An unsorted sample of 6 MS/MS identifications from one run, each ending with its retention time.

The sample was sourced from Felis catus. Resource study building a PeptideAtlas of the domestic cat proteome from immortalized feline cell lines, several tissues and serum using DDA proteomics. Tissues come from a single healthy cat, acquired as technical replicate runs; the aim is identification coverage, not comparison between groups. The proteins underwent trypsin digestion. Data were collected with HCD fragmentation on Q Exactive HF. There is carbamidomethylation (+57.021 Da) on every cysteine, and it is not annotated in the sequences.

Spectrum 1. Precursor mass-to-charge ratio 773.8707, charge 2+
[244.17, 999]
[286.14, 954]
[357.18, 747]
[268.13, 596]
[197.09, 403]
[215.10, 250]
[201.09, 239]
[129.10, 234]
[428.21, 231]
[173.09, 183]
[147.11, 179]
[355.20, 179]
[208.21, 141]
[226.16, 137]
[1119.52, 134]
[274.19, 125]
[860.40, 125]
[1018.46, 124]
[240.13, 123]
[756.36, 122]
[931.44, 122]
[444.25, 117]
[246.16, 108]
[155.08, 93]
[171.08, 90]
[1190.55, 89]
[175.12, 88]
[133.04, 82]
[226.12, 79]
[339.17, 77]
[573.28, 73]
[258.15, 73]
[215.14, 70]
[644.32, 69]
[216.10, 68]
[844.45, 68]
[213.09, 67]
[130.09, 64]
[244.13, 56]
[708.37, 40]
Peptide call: (+42.01)-ATAAATSASEAEAEPK
ID confidence: 99%
Close rivals: none
Identified fragments: 147.11 is y1+ +K; 244.17 is y2+ +P; 444.25 is y4+ +AE; 573.28 is y5+ +E; 644.32 is y6+ +A; 860.40 is y8+ +SE; 931.44 is y9+ +A; 1018.46 is y10+ +S; 1119.52 is y11+ +T; 1190.55 is y12+ +A; 215.10 is b2+ +(+42.01)-AT; 286.14 is b3+ +A; 357.18 is b4+ +A; 428.21 is b5+ +A; 129.10 is y1-H2O+; 130.09 is y1-NH3+; 226.16 is y2-H2O+; 355.20 is y3-H2O+; 197.09 is b2-H2O+; 268.13 is b3-H2O+; 339.17 is b4-H2O+; 756.36 is b9-H2O+; 258.15 is a3+; 155.08 is int TA-H2O; 173.09 is int TA; 201.09 is int EA
Elution time: 36.8 minutes

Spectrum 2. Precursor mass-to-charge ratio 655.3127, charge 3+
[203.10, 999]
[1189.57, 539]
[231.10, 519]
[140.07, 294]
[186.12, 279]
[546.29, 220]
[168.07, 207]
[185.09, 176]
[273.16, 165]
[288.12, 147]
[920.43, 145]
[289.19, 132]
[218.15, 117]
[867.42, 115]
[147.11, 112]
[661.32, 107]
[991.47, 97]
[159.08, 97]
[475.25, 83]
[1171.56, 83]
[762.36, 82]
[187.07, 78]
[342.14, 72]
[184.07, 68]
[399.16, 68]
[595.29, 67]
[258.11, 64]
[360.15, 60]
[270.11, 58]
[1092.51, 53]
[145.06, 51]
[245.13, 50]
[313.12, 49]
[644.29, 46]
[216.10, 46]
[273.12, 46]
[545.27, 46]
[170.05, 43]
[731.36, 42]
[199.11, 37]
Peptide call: TEGSGASGKPTAGTTDAGEAAK
ID confidence: 99%
Close rivals: none
Identified fragments: 147.11 is y1+ +K; 218.15 is y2+ +A; 289.19 is y3+ +A; 475.25 is y5+ +GE; 546.29 is y6+ +A; 661.32 is y7+ +D; 762.36 is y8+ +T; 920.43 is y10+ +GT; 991.47 is y11+ +A; 1092.51 is y12+ +T; 1189.57 is y13+ +P; 595.29 is y13++; 731.36 is y16++ +SGK; 867.42 is y20++; 231.10 is b2+ +TE; 288.12 is b3+ +G; 644.29 is y7-NH3+; 1171.56 is y13-H2O+; 270.11 is b3-H2O+; 203.10 is a2+; 145.06 is int GS; 159.08 is int AS; 186.12 is int GK; 187.07 is int EG; 199.11 is int PT; 216.10 is int SGA; 258.11 is int AGE; 273.12 is int GSGA; 273.16 is int SGK
Elution time: 9.5 minutes

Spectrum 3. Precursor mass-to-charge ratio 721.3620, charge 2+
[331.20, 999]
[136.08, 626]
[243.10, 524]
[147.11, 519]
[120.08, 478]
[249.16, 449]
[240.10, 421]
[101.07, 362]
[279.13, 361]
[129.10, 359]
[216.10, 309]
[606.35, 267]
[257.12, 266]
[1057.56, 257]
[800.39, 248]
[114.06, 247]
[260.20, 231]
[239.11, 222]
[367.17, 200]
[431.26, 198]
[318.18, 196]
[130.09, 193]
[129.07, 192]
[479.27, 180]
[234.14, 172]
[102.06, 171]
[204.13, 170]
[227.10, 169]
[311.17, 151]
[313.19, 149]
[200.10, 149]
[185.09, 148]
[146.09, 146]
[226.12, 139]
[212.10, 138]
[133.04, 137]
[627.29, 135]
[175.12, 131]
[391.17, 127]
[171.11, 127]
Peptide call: QQQPETEAVLNGK
ID confidence: 99%
Close rivals: none
Identified fragments: 147.11 is y1+ +K; 204.13 is y2+ +G; 318.18 is y3+ +N; 431.26 is y4+ +L; 1057.56 is y10+; 257.12 is b2+ +QQ; 129.10 is y1-H2O+; 130.09 is y1-NH3+; 239.11 is b2-H2O+; 240.10 is b2-NH3+; 367.17 is b3-H2O+; 101.07 is a1+; 102.06 is imm(E)
Elution time: 23.8 minutes

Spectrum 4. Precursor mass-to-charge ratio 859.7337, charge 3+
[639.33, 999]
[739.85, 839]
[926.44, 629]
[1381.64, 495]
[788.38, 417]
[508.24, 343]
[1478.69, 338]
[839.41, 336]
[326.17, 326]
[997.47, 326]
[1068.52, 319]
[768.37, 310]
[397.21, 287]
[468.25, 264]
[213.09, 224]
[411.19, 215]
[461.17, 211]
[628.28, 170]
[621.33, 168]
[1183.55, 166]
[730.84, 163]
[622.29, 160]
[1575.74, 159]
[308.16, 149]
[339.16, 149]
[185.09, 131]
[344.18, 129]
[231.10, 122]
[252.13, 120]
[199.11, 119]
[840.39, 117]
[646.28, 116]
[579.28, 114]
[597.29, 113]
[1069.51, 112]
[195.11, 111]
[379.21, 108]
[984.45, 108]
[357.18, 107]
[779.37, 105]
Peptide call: ETIAACPTASPPPTDAASAEPYGFR
ID confidence: 99%
Close rivals: none
Identified fragments: 379.21 is y3+ +GFR; 639.33 is y5+ +PY; 768.37 is y6+ +E; 839.41 is y7+ +A; 926.44 is y8+ +S; 997.47 is y9+ +A; 1068.52 is y10+ +A; 1183.55 is y11+ +D; 1381.64 is y13+ +PT; 1478.69 is y14+ +P; 739.85 is y14++; 1575.74 is y15+ +P; 788.38 is y15++; 231.10 is b2+ +ET; 344.18 is b3+ +I; 646.28 is b6+ +AAC; 622.29 is y5-NH3+; 730.84 is y14-H2O++; 779.37 is y15-H2O++; 213.09 is b2-H2O+; 326.17 is b3-H2O+; 397.21 is b4-H2O+; 468.25 is b5-H2O+; 628.28 is b6-H2O+; 984.45 is b10-H2O+; 185.09 is int SP; 195.11 is int PP; 199.11 is int PT; 357.18 is int PTAS; 411.19 is int PPTD; 508.24 is int PPPTD; 579.28 is int PPPTDA
Elution time: 158.2 minutes

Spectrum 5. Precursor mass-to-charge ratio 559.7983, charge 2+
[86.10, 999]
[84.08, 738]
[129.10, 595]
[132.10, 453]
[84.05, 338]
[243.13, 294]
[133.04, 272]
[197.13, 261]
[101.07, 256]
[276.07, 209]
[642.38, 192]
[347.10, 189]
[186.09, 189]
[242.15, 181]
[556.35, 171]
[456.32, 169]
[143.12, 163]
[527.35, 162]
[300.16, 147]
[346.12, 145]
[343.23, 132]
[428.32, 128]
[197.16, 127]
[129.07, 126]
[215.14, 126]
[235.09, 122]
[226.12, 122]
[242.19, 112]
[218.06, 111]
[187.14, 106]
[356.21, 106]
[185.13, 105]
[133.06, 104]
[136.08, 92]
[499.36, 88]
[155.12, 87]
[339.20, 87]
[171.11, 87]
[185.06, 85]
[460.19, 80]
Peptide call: KITIADCGQI
ID confidence: 99%
Close rivals: none
Identified fragments: 132.10 is y1+ +I; 242.19 is b2+ +KI; 343.23 is b3+ +T; 456.32 is b4+ +I; 527.35 is b5+ +A; 642.38 is b6+ +D; 242.15 is y2-H2O+; 243.13 is y2-NH3+; 300.16 is y3-NH3+; 460.19 is y4-NH3+; 428.32 is a4+; 499.36 is a5+; 346.12 is int CGQ; 347.10 is int ADC; 84.05 is imm(Q-NH3); 84.08 is imm(K-NH3); 86.10 is imm(L/I); 101.07 is imm(Q); 133.04 is imm(C(cam))
Elution time: 171.1 minutes

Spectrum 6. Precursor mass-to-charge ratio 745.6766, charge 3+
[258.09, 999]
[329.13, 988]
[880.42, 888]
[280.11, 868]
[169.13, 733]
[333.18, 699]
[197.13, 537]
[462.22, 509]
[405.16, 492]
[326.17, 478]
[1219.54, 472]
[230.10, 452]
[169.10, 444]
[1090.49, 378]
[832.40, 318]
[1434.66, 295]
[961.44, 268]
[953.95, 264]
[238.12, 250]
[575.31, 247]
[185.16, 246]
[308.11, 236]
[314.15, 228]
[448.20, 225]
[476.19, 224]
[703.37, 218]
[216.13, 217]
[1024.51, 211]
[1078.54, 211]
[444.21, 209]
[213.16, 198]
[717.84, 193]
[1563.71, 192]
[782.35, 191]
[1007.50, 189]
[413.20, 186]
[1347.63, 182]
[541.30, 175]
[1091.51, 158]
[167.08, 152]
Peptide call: APCFPVESKEEEEQIEGEK
ID confidence: 99%
Close rivals: none
Identified fragments: 333.18 is y3+ +GEK; 462.22 is y4+ +E; 575.31 is y5+ +I; 832.40 is y7+ +EQ; 961.44 is y8+ +E; 1090.49 is y9+ +E; 1219.54 is y10+ +E; 1347.63 is y11+ +K; 1434.66 is y12+ +S; 717.84 is y12++; 1563.71 is y13+ +E; 782.35 is y13++; 880.42 is y15++ +PV; 953.95 is y16++ +F; 169.10 is b2+ +AP; 329.13 is b3+ +C; 476.19 is b4+ +F; 444.21 is y4-H2O+; 448.20 is a4+; 169.13 is int PV-CO; 197.13 is int PV; 216.13 is int SK; 230.10 is int PC-CO; 258.09 is int PC; 280.11 is int CF-CO; 308.11 is int CF; 326.17 is int PVE; 405.16 is int PCF; 413.20 is int PVES; 541.30 is int PVESK
Elution time: 183.5 minutes